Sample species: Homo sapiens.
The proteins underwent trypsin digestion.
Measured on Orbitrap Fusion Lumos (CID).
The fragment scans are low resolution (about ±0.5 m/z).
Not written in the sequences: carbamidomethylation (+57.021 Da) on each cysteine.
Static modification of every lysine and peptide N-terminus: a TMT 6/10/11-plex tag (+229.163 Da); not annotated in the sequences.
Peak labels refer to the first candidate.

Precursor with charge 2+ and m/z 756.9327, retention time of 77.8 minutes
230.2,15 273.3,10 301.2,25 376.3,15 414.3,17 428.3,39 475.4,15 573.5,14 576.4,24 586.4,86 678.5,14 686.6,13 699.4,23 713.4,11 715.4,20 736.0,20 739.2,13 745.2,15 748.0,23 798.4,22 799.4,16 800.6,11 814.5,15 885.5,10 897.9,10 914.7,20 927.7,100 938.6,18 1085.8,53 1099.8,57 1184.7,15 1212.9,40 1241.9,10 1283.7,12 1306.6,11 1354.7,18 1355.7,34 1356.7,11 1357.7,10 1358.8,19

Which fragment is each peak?
428.3 = y(4), 715.4 = y(7), 814.5 = y(8), 927.7 = y(9), 1099.8 = y(11), 301.2 = b(1), 414.3 = b(2), 586.4 = b(4), 699.4 = b(5), 798.4 = b(6), 885.5 = b(7), 1085.8 = b(9), 1184.7 = b(10), 938.6 = b(8)-H2O, 273.3 = a(1), 748.0 = p-H2O++

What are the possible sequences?
AIGDLVSAEVGPR, very high

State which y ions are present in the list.
y4, y7, y8, y9 and y11.